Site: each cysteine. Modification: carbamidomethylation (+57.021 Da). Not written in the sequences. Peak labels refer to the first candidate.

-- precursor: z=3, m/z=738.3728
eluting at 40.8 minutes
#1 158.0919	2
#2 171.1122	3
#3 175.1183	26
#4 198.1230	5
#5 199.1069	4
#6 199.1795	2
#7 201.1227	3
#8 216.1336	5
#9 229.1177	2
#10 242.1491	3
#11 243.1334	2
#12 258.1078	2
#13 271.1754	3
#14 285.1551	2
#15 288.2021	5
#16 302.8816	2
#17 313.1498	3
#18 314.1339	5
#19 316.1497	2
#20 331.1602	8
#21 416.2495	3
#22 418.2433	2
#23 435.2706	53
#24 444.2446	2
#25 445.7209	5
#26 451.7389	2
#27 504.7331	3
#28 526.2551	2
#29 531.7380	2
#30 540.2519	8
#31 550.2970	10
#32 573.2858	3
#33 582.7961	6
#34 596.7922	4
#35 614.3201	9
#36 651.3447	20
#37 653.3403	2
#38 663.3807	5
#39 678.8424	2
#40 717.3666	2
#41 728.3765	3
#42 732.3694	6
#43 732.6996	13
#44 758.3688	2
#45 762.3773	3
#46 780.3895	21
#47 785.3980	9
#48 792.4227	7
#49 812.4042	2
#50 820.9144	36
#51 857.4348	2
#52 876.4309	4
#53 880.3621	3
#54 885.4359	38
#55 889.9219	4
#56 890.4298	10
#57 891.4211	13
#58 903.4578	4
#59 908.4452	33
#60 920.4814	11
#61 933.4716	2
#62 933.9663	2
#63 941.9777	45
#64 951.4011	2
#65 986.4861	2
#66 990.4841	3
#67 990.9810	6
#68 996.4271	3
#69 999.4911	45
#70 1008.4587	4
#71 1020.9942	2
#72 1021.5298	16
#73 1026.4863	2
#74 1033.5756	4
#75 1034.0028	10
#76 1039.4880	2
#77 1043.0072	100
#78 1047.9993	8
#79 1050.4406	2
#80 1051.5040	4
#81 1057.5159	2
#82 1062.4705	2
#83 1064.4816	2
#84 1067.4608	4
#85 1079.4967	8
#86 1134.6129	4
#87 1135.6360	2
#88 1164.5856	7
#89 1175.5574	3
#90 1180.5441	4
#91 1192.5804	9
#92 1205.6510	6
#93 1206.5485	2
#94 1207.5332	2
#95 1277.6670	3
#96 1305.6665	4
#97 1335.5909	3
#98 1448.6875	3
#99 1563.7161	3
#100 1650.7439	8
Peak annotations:
158.09  y1-17
175.12  y1
198.12  b2-18
199.11  b2-17
201.12  int(DL-28)
216.13  b2
229.12  int(DL)
242.15  int(IQ)
243.13  int(LE)
258.11  int(QE)
271.18  y2-17
285.16  int(ANV)
288.20  y2
313.15  b3-18
314.13  b3-17
316.15  int(SDL)
331.16  b3
416.25  a4
418.24  y3-17
435.27  y3
444.24  b4
445.72  y7-18(2+)
504.73  b9(2+)
531.74  b10-17(2+)
540.25  b10(2+)
550.30  y4
573.29  b5
596.79  b11(2+)
651.34  y5
653.34  b12(2+)
678.84  y11(2+)
717.37  b13(2+)
728.38  y12(2+)
732.37  precursor-18(3+)
732.70  precursor-17(3+)
758.37  b7
762.38  y6-18
780.39  y6
785.40  y13(2+)
812.40  y14-17(2+)
820.91  y14(2+)
857.43  b8
876.43  y15-18(2+)
885.44  y15(2+)
889.92  b16(2+)
890.43  y7-18
891.42  y7-17
908.45  y7
933.47  y16-17(2+)
933.97  y16-17(2+) M+1
941.98  y16(2+)
990.48  y17-18(2+)
990.98  y17-17(2+)
999.49  y17(2+)
1008.46  b9
1021.53  y8
1034.00  y18-18(2+)
1043.01  y18(2+)
1051.50  a10
1062.47  b10-17
1079.50  b10
1134.61  y9
1164.59  a11
1175.56  b11-17
1192.58  b11
1205.65  y10
1277.67  a12
1305.67  b12
Proposed peptide: KSDLEANVEALIQETDFLR with a sodium ion in place of a proton (+21.982 Da) (unlocalised) 0.90

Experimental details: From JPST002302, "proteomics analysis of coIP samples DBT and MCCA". This one is from Mus musculus. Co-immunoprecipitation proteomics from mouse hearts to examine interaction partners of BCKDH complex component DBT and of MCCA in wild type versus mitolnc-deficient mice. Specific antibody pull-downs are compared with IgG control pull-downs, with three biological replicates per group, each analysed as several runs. Protease: trypsin. Instrument: Q Exactive; fragmentation: HCD.